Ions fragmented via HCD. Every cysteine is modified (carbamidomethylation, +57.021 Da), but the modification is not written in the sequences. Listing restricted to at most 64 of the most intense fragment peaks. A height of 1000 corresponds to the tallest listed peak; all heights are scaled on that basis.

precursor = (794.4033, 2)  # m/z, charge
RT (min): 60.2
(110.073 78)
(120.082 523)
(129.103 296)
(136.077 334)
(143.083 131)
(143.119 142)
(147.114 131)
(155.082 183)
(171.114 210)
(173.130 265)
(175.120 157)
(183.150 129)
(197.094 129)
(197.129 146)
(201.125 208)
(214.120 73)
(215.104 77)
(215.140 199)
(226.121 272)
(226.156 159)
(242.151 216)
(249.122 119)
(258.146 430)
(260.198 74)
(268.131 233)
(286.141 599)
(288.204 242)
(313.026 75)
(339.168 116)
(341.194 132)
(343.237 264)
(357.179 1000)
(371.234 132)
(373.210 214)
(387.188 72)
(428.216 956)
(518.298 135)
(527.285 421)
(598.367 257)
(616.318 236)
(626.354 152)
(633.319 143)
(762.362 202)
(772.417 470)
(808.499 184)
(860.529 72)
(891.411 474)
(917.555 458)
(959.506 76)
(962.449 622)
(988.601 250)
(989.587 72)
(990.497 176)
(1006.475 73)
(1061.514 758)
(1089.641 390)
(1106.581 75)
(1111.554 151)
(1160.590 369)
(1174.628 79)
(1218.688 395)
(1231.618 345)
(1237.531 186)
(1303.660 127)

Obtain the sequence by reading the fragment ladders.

Precursor: m/z 794.4033; charge: 2+; neutral mass: 1586.792 Da.

y ions: C-terminus first, starting mass water plus a proton (19.018):
y1 175.120: +156.102 = R
y2 288.204: +113.084 = L/I
y4 518.298: +230.094 = tentatively E + T, or M + V, order unknown
y5 633.319: +115.021 = D
y6 762.362: +129.043 = E
y7 891.411: +129.049 = E
y8 962.449: +71.038 = A
y9 1061.514: +99.065 = V
y10 1160.590: +99.076 = V
y11 1231.618: +71.028 = A
Delta (MH+ - last y): 356.18 = a gap, not read here

Series: b; read from: N-terminus; start: a proton (1.007):
b2 215.104: +214.097 = tentatively D + V, order unknown
b3 286.141: +71.037 = A
b4 357.179: +71.038 = A
b5 428.216: +71.037 = A
b6 527.285: +99.069 = V
b7 626.354: +99.069 = V

From these steps alone: [214.097 Da]AAAVVAEED[230.094 Da]LR. L = Leu or Ile.

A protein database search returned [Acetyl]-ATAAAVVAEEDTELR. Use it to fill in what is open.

- [Acetyl]-AT: calculated 214.095, observed 214.097
- TE: calculated 230.090, observed 230.094
Calculated mass 1586.779 Da; observed 1586.792 Da.

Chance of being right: 0.99
Annotation:
  175.120 y1+
  288.204 y2+
  518.298 y4+
  633.319 y5+
  762.362 y6+
  891.411 y7+
  962.449 y8+
  1061.514 y9+
  1160.590 y10+
  1231.618 y11+
  616.318 y11++
  215.104 b2+
  286.141 b3+
  357.179 b4+
  428.216 b5+
  527.285 b6+
  626.354 b7+
  197.094 b2-H2O+
  268.131 b3-H2O+
  339.168 b4-H2O+
  258.146 a3+
  143.083 int(AA)
  143.119 int(AV-CO)
  171.114 int(AV)
  214.120 int(AAA)
  242.151 int(AAV)